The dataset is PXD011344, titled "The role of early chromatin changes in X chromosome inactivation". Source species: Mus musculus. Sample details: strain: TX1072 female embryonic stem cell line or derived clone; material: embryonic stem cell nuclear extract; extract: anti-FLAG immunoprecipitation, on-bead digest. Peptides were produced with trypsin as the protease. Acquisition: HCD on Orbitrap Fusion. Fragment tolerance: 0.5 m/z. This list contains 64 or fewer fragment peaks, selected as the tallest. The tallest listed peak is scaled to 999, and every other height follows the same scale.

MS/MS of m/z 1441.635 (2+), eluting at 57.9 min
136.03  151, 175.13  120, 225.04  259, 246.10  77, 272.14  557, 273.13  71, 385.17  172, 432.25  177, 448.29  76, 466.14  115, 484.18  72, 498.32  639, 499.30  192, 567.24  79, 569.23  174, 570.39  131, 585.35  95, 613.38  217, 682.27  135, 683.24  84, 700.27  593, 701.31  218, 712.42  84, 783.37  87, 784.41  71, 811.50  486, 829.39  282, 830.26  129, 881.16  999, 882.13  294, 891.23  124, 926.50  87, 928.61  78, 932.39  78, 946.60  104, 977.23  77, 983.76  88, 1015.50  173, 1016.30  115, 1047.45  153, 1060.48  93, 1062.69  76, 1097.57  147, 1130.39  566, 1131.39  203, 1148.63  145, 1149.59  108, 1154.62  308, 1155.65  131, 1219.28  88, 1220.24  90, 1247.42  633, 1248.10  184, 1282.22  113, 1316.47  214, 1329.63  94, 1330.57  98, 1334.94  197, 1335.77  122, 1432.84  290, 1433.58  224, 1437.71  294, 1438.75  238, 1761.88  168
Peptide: HSTSATDEGEDGEEPGEGGNDVVDLLPR
Estimated confidence: 99%
PTMs: none | Calculated mass: 2881.2486 Da | Bonds covered: 18 of 27 | Species: Mus musculus
Fragment ions: y1 at 175.13; b2 at 225.04; y2 at 272.14; y3 or a4 at 385.17; b5-H2O at 466.14; b5 at 484.18; y4 at 498.32; y4 iso1 at 499.30; b6-H2O at 567.24; b6 at 585.35; y5 at 613.38; b7-H2O at 682.27; b7 at 700.27; b7 iso1 at 701.31; y6 at 712.42; y7 at 811.50; b8 at 829.39; b8 iso1 at 830.26; y8 at 926.50; b10 at 1015.50; b10 iso1 at 1016.30; y10 at 1097.57; b11 at 1130.39; b11 iso1 at 1131.39; y11 at 1154.62; y11 iso1 at 1155.65; b13 at 1316.47; y26++ at 1329.63; precursor-H2O++ at 1432.84; precursor-NH3++ at 1433.58; y14 at 1437.71; y14 iso1 at 1438.75